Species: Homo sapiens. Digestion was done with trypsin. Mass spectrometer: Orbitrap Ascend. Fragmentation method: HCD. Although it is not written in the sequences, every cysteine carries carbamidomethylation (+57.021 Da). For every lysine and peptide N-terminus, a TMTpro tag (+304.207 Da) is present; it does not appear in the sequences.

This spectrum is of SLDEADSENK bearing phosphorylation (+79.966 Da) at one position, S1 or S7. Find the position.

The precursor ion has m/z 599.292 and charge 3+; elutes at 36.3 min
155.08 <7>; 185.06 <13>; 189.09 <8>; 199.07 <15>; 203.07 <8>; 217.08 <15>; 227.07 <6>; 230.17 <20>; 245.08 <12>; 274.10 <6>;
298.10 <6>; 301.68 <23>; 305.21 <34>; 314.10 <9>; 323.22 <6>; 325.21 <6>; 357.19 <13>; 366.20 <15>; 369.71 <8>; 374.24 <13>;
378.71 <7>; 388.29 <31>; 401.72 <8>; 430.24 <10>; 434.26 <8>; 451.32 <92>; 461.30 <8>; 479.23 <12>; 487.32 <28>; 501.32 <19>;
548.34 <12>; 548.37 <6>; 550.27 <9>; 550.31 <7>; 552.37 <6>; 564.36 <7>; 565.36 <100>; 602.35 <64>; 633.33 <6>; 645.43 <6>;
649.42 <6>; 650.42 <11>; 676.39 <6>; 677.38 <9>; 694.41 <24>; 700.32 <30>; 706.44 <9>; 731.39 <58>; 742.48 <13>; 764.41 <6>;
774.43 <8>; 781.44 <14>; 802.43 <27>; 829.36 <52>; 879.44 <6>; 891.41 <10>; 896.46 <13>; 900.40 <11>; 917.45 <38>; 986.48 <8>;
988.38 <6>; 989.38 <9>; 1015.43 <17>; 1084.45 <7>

The signal assigned to b3 at 700.32, b4 at 829.36 and b6 at 1015.43 is compatible with S1 and not with S7. The peptide is S[+79.9663]LDEADSENK; the site is S1.

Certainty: 99%
Matched peaks:
  185.06 DS-H2O internal
  189.09 SE-CO internal
  199.07 SE-H2O internal
  203.07 DS internal
  217.08 SE internal
  227.07 DE-H2O internal
  245.08 DE internal
  274.10 ADS internal
  305.21 tag ion
  451.32 y1
  487.32 b2-H3PO4
  548.34 y2-NH3
  565.36 y2
  602.35 b3-H3PO4
  676.39 y3-H2O
  677.38 y3-NH3
  694.41 y3
  700.32 b3
  731.39 b4-H3PO4
  764.41 y4-NH3
  781.44 y4
  802.43 b5-H3PO4
  829.36 b4
  879.44 y5-NH3
  896.46 y5
  900.40 b5
  917.45 b6-H3PO4
  1015.43 b6
  1084.45 b7-H2O